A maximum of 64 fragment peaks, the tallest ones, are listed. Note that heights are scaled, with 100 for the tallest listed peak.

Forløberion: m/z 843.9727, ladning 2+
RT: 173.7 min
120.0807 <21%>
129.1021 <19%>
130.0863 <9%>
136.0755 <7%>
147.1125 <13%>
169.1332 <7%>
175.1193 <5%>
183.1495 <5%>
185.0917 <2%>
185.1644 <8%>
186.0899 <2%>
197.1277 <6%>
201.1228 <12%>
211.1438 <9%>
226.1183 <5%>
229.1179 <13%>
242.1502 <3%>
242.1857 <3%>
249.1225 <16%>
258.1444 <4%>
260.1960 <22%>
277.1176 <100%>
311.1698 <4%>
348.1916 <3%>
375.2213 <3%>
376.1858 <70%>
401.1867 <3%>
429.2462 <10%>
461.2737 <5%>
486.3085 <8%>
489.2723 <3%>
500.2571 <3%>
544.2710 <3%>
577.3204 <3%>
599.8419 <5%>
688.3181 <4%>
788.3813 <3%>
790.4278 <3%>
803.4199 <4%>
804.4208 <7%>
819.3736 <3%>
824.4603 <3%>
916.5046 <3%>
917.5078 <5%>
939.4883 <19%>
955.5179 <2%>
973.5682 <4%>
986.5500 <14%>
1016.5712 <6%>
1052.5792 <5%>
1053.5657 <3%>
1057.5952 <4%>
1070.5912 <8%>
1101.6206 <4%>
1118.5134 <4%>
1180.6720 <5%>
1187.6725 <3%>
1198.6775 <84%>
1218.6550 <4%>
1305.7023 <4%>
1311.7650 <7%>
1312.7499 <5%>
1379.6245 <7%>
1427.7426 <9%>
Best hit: FEVIPQSIRLEDLK [firm]
Neutral mass: 1685.931 Da
Fragment assignments: imm(F) (120.0807) | y1-H2O (129.1021) | y1-NH3 (130.0863) | y1 (147.1125) | IP-CO internal (183.1495) | SI internal (201.1228) | IP internal (211.1438) | PQ internal (226.1183) | EV internal (229.1179) | y2-H2O (242.1857) | a2 (249.1225) | y2 (260.1960) | b2 (277.1176) | a3 (348.1916) | y3 (375.2213) | b3 (376.1858) | a4 (461.2737) | b4 (489.2723) | y10 2+ (599.8419) | y8 (973.5682) | b9-H2O (1052.5792) | b9-NH3 (1053.5657) | b9 (1070.5912) | y9 (1101.6206) | y10-H2O (1180.6720) | y10 (1198.6775) | y11 (1311.7650) | b12 (1427.7426)

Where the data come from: The sample is from Homo sapiens. Experimental condition: material: cell line; strain: OVSAHO. The digesting enzyme was trypsin. Ion dissociation was performed by HCD.